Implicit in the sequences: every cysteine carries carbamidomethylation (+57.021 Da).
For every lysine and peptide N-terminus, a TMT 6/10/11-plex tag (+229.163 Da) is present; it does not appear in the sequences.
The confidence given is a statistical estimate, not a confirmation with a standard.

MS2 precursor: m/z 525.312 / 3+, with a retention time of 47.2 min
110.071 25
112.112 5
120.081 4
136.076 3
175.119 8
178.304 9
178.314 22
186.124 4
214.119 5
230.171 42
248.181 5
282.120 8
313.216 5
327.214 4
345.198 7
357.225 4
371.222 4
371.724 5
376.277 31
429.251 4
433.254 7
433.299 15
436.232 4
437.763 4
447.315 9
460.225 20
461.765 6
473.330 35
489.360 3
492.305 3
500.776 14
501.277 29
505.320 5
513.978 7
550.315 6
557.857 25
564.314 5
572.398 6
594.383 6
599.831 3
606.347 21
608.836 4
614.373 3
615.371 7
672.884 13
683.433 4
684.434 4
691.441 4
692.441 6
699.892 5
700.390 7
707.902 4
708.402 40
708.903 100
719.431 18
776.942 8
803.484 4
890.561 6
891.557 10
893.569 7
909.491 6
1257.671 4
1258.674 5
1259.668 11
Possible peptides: {"DDKYFAK": "99%"}
Modified residues: only the fixed ones; Calculated mass: 1572.9120 Da; Explained intensity: 23%; Observed mass: 1572.914 Da
Fragment annotation:
120.081  imm(F)
136.076  imm(Y)
230.171  cleaved tag
345.198  b(1)
376.277  y(1)
447.315  y(2)
460.225  b(2)
557.857  y(5)++
564.314  b(5)++
594.383  y(3)
599.831  b(6)++
615.371  y(6)++

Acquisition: The sample material stems from Arabidopsis thaliana. Protease for the digest: trypsin. Run on Orbitrap Fusion Lumos, fragmented with HCD.